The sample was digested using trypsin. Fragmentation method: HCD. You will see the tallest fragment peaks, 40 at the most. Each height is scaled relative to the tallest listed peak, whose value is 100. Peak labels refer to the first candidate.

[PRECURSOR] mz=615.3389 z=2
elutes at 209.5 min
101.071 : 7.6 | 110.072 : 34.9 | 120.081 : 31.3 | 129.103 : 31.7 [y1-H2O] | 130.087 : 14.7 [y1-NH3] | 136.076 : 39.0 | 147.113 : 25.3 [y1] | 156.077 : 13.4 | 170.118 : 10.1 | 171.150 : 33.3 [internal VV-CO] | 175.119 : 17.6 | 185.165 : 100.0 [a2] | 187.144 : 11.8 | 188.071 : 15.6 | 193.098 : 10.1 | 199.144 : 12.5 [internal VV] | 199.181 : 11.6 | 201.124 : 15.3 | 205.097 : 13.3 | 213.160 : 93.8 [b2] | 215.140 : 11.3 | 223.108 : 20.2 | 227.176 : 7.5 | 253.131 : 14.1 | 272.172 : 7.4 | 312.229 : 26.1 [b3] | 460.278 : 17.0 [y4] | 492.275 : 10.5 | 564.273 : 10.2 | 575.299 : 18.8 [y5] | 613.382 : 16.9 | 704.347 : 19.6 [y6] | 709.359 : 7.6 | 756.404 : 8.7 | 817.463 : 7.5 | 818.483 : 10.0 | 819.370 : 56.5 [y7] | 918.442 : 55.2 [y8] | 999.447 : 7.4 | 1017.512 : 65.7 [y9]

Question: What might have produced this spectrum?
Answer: LVVVDEN[Deamidated]DVVK
How sure: firm, 99%